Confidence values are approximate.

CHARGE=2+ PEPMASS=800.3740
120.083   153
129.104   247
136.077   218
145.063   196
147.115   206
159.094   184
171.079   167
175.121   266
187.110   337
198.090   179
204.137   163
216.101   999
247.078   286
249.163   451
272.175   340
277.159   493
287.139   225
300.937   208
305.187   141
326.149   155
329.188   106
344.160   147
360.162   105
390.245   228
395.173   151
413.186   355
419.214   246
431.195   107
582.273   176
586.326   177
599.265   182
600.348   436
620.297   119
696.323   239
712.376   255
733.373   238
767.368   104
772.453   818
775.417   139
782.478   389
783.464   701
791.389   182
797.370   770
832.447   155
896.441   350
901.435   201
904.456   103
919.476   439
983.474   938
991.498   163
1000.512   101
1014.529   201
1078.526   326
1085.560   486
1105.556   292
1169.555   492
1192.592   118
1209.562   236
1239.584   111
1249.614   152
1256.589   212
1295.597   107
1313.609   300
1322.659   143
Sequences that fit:
1) SGAAGSWSVTNYM(+15.99)PR, 99%
Modifications: oxidation on M13
Chemical formula: C68H102N20O23S
Error: +11.7 ppm
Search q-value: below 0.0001
Peak assignments: 175.121 [y1], 272.175 [y2], 419.214 [y3], 582.273 [y4], 696.323 [y5], 797.370 [y6], 896.441 [y7], 983.474 [y8], 1169.555 [y9], 1256.589 [y10], 1313.609 [y11], 145.063 [b2], 216.101 [b3], 287.139 [b4], 344.160 [b5], 431.195 [b6], 733.373 [y6-64], 832.447 [y7-64], 919.476 [y8-64], 1105.556 [y9-64], 1192.592 [y10-64], 1249.614 [y11-64], 1295.597 [y11-18], 198.090 [b3-18], 326.149 [b5-18], 413.186 [b6-18], 599.265 [b7-18], 187.110 [internal-SV], 136.077 [Y immonium], 159.094 [W immonium]

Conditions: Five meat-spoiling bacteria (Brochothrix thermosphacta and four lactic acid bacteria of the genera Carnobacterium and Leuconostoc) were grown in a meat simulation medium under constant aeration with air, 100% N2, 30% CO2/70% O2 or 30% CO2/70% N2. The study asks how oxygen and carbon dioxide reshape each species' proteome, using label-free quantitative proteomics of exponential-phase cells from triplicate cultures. Sample conditions: material: bacterial cells; medium: meat simulation medium; time: exponential growth phase. Enzyme: trypsin. The instrument in this experiment was Q Exactive HF-X; ions were fragmented by HCD.